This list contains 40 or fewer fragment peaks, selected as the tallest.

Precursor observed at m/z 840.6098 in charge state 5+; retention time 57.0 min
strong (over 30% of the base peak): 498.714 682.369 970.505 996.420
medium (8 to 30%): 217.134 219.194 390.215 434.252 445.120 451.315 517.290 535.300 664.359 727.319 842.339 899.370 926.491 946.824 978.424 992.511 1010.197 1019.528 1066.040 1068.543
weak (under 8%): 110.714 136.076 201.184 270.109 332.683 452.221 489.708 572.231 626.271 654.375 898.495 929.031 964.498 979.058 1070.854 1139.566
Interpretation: (+304.21)-ETFPFPTTLDIDK(+304.21)LHESEEAFM(+15.99)PGDTC(+57.02)QYR - very likely
Calculated monoisotopic mass: 4198.0125 Da
Mass error: +0.0 ppm
Share of listed intensity explained: 75%
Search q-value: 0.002
Order not shown by the fragments: P4-F5, P6-E19, C27-R30
Fragment ions: 626.271 (y4) | 727.319 (y5 +T) | 842.339 (y6 +D) | 899.370 (y7 +G) | 996.420 (y8 +P) | 498.714 (y8 2+) | 572.231 (y9 2+ +M(+15.99)) | 434.252 (b1 +(+304.21)-E) | 535.300 (b2 +T) | 682.369 (b3 +F) | 926.491 (b5 +PF) | 946.824 (b19 3+) | 970.505 (b20 3+ +A) | 1019.528 (b21 3+ +F) | 1068.543 (b22 3+ +M(+15.99)) | 489.708 (y8-H2O 2+) | 517.290 (b2-H2O) | 664.359 (b3-H2O) | 654.375 (a3) | 898.495 (a5) | 270.109 (int. PGD) | 136.076 (imm(Y))

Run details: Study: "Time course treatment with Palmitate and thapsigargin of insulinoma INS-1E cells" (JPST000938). Source species: Rattus rattus. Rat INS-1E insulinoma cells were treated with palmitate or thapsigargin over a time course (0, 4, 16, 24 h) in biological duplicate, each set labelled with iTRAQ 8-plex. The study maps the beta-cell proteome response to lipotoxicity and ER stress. Experimental condition: material: INS-1E insulinoma cells; strain: INS-1E. The enzyme used for digestion was trypsin. Spectra were acquired by HCD fragmentation; the instrument was LTQ Orbitrap Velos.